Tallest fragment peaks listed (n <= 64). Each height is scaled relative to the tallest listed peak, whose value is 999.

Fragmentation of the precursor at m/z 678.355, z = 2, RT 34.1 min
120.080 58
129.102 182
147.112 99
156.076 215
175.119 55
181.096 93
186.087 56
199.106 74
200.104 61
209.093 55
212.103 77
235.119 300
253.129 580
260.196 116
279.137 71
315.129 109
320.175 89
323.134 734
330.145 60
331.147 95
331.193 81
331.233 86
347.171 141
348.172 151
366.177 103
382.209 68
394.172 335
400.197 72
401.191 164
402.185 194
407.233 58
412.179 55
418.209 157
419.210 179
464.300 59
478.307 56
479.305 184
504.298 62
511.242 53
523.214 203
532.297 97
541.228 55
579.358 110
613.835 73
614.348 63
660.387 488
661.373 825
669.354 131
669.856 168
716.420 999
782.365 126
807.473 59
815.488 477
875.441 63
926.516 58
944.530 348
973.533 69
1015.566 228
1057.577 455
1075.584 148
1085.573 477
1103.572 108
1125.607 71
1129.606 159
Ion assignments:
156.076: y1
186.087: NA internal
199.106: a2
209.093: b2-H2O
212.103: PN internal
235.119: y2-H2O
253.129: y2
315.129: NAE internal
323.134: b3-H2O
394.172: b4-H2O
412.179: b4
464.300: PRPI internal
523.214: b5-H2O
541.228: b5
613.835: y11++
669.354: parent-H2O++
669.856: parent-H2O++ iso1
716.420: y6
815.488: y7
875.441: b8-H2O
926.516: y8-H2O
944.530: y8
1015.566: y9
1075.584: a10
1085.573: b10-H2O
1103.572: b10
1129.606: y10
Candidate sequences:
  EPNAEVPRPIPH - 0.99
PTMs: none
Elemental formula: C60H94N18O18
Monoisotopic mass: 1354.6993 Da
Share of listed intensity explained: 55%
Cleavages seen: 8 of 11
Species: Homo sapiens
Cleavage: one end was not made by the enzyme

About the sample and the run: Taxon: Homo sapiens. Sample details: material: retinal pigment epithelium, organelle-enriched fraction; clinical group: no AMD (Minnesota Grading System stage 1). Digestion protease: trypsin. Acquired on Orbitrap Fusion Lumos.